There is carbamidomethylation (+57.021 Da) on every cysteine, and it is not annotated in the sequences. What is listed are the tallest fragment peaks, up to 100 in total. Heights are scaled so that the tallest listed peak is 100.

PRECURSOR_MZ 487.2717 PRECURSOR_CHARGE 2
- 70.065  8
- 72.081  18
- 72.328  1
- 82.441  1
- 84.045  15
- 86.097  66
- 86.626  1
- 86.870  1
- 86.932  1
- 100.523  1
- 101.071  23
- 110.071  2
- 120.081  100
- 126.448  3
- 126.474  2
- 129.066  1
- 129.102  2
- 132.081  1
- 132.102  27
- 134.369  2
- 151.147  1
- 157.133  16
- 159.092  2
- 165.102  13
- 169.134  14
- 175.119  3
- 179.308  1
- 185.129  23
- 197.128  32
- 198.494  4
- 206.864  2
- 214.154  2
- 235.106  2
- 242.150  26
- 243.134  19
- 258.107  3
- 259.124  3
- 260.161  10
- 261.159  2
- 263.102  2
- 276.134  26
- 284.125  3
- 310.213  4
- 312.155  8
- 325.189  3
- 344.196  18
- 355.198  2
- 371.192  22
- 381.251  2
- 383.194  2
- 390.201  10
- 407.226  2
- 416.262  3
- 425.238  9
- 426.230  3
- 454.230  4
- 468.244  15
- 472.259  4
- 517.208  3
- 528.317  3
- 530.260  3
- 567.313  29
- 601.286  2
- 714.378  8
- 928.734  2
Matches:
- IAADPVFQL	near certain
Chemical formula: C46H72N10O13 | Precursor mass error: +0.8 ppm | Cleavages seen: 6 of 8 | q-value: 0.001 | Protein: Citrate synthase (SMACR_05990, A0A8S8ZT26) | Location: 374-382 | Protein's organism: Sordaria macrospora
Fragment assignments: imm. P 70.065 | imm. V 72.081 | imm. Q-NH3 84.045 | imm. L/I 86.097 | imm. Q 101.071 | imm. F 120.081 | y1+ 132.102 | a2+ 157.133 | int(PV-CO) 169.134 | b2+ 185.129 | int(PV) 197.128 | y2-H2O+ 242.150 | y2-NH3+ 243.134 | int(AAD) 258.107 | y2+ 260.161 | int(FQ) 276.134 | int(ADP) 284.125 | int(DPV) 312.155 | int(PVF) 344.196 | b4+ 371.192 | int(ADPV) 383.194 | y3-NH3+ 390.201 | y3+ 407.226 | b5+ 468.244 | int(PVFQ) 472.259 | b6+ 567.313 | b7+ 714.378

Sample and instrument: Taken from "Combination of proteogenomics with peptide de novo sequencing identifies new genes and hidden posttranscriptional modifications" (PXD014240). Sample: Sordaria macrospora. Sample conditions: strain: R19027 (wild type); genotype: wild type; genome: PRJNA391581; material: mycelium; time: 7 days; medium: BMM liquid medium; method: trypsin digestion, pH 8. The sample was digested using trypsin.